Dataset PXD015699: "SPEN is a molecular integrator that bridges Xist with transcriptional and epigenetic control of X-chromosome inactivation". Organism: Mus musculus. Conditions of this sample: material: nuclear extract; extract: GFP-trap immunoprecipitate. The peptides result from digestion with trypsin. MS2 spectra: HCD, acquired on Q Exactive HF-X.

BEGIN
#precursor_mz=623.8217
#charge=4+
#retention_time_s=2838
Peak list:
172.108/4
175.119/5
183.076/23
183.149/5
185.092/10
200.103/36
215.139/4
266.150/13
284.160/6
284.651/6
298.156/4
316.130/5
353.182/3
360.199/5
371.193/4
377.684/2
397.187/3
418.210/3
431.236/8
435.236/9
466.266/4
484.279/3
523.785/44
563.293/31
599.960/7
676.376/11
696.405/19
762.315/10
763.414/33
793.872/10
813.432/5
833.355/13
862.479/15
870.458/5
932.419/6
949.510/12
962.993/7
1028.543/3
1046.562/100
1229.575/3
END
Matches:
1) ITLRPDPLPERSTFDADHAGQR (0.90)
Calculated monoisotopic mass: 2491.2568 Da
Precursor error: +0.4 ppm
Matched intensity: 13%
Bonds covered: 8 of 21
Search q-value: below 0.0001
Protein: YLP motif-containing protein 1 (Ylpm1, Q9R0I7)
Location: 904-925
Observed mass: 2491.258 Da
Matched peaks: 696.405 b6 | 793.872 y14++ | 431.236 y4 | 962.993 b17++ | 284.651 y5++ | 175.119 y1 | 360.199 y3 | 215.139 b2 | 377.684 y7++
Probable co-eluting peptide: AQPSVSLGAPYR (2+, m/z 623.33): 200.103 b2 | 435.236 y3 | 563.293 y5 | 676.376 y6 | 763.414 y7 | 862.479 y8 | 949.510 y9 | 1046.562 y10